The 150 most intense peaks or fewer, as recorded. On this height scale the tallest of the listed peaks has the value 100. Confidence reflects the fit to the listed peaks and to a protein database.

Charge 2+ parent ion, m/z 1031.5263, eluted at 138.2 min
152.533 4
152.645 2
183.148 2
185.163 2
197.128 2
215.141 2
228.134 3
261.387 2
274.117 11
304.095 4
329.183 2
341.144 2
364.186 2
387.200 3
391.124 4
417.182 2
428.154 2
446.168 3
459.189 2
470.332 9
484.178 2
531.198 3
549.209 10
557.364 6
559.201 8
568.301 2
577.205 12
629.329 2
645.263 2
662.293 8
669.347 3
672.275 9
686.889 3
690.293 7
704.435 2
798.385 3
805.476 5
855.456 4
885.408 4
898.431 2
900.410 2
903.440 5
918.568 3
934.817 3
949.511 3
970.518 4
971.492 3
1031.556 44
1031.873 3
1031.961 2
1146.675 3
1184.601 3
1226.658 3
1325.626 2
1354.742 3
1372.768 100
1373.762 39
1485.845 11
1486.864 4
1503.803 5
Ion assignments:
mz,ion
1372.768,y12
1373.762,y12 M+1
577.205,b5
1485.845,y13
274.117,internal SW
549.209,a5
672.275,b6-H2O
470.332,y4
559.201,b5-H2O
662.293,a6
690.293,b6
557.364,y5
805.476,y7
391.124,b4
304.095,b3
686.889,y12²⁺
446.168,internal GDSW
669.347,internal PEDLLT
1354.742,y12-H2O
1146.675,y10
918.568,y8
387.200,internal SWI
704.435,y6
Suggested sequence: MGDSWIPEDLLTFSPILK (high, 99%)
Modified residues: none; Monoisotopic mass: 2061.0493 Da; Error: -5.4 ppm; Intensity explained: 65%; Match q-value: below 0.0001; Precursor neutral mass: 2061.038 Da; Residues the ladder does not order: M1-D3, P7-E8, D9-L10, P15-K18

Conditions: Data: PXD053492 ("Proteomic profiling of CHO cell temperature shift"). Biological source: Cricetulus griseus. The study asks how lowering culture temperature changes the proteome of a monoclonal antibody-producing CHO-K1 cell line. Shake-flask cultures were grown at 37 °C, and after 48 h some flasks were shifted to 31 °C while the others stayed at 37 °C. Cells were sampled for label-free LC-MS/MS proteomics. Recorded for this sample: strain: CHO-K1 (monoclonal antibody producing); material: cells; medium: SFM-II; treatment: temperature shift to 31 °C. Digestion protease: trypsin. The fragmentation method was HCD, and the measurements were made on Orbitrap Eclipse.